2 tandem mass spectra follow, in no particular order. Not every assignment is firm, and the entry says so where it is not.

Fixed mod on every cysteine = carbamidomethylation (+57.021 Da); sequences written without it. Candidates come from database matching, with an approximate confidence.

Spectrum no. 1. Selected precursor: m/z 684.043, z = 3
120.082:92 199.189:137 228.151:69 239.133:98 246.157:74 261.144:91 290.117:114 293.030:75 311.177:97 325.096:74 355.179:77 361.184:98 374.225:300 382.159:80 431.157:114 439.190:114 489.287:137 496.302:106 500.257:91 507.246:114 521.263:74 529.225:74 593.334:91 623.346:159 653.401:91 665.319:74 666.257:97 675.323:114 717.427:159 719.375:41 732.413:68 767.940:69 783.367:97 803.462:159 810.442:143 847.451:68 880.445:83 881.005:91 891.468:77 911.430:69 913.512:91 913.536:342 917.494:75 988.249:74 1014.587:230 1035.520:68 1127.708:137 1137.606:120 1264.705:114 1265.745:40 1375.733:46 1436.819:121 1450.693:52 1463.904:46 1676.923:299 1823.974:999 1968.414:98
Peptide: IIM(ox)AAAAQHLTPVTLELGGK
How sure: 90%
Competing matches: none
Calculated mass: 2049.1292 Da
Measured neutral mass: 2049.107 Da
Peak assignments: 717.427 -> y7 | 913.536 -> y9 | 1014.587 -> y10 | 1264.705 -> y12 | 732.413 -> y14++ | 767.940 -> y15++ | 803.462 -> y16++ | 1823.974 -> y18 | 1137.606 -> b11 | 1676.923 -> b16 | 1375.733 -> y13-NH3 | 290.117 -> int M(ox)AA

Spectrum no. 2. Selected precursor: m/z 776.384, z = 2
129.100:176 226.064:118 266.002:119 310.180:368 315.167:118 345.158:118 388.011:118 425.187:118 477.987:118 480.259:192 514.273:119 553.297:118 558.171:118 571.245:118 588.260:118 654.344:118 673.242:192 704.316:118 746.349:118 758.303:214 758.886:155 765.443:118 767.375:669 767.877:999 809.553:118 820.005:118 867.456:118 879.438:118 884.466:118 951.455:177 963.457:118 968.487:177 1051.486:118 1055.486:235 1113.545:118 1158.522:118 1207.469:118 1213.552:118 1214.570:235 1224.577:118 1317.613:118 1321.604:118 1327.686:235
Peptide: QPIGTSAQTDKDYK
How sure: 65%
Competing matches: none
Measured neutral mass: 1550.753 Da
Peak assignments: 310.180 -> y2 | 553.297 -> y4 | 968.487 -> y8 | 1055.486 -> y9 | 1213.552 -> y11 | 879.438 -> y7-H2O | 951.455 -> y8-NH3 | 1224.577 -> b12-H2O | 767.375 -> precursor-H2O++ | 767.877 -> precursor-NH3++

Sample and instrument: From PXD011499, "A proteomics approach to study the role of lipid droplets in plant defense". Sample: Arabidopsis thaliana. Leaves ground in sucrose buffer, filtered, lipid droplets floated by two ultracentrifugations at 100,000 g and concentrated; proteins digested and analysed by LC-MS/MS on a TripleTOF 5600. Sample conditions: material: leaf lipid droplets. Proteins were subjected to digestion with trypsin. Acquisition instrument: TripleTOF 5600.